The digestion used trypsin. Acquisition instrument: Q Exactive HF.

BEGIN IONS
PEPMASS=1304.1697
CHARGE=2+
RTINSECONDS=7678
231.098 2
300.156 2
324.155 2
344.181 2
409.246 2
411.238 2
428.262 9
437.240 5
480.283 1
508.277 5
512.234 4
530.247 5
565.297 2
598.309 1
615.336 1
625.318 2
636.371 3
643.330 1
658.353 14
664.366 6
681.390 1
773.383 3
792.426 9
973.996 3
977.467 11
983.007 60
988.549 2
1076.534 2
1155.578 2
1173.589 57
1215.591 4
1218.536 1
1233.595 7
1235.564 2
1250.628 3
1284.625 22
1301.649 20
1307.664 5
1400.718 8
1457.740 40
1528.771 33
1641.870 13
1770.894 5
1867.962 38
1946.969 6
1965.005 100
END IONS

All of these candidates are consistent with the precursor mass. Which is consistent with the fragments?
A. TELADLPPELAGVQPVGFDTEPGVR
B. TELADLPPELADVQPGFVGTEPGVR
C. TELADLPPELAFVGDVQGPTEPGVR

Candidate A: TELADLPPELAGVQPVGFDTEPGVR.

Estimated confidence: high
Labelled peaks:
  428.26 y4
  658.35 y6
  773.38 y7
  977.47 y9
  1076.53 y10
  1173.59 y11
  1301.65 y12
  1400.72 y13
  1457.74 y14
  1528.77 y15
  1641.87 y16
  1770.89 y17
  1867.96 y18
  1965.01 y19
  983.01 y19²⁺
  231.10 b2
  344.18 b3
  530.25 b5
  643.33 b6
  411.24 y4-NH3
  1155.58 y11-H2O
  1284.63 y12-NH3
  974.00 y19-H2O²⁺
  512.23 b5-H2O
  625.32 b6-H2O
  615.34 a6
  300.16 int LAD
  324.16 int PPE
  437.24 int LPPE
  508.28 int PPELA
  565.30 int PPELAG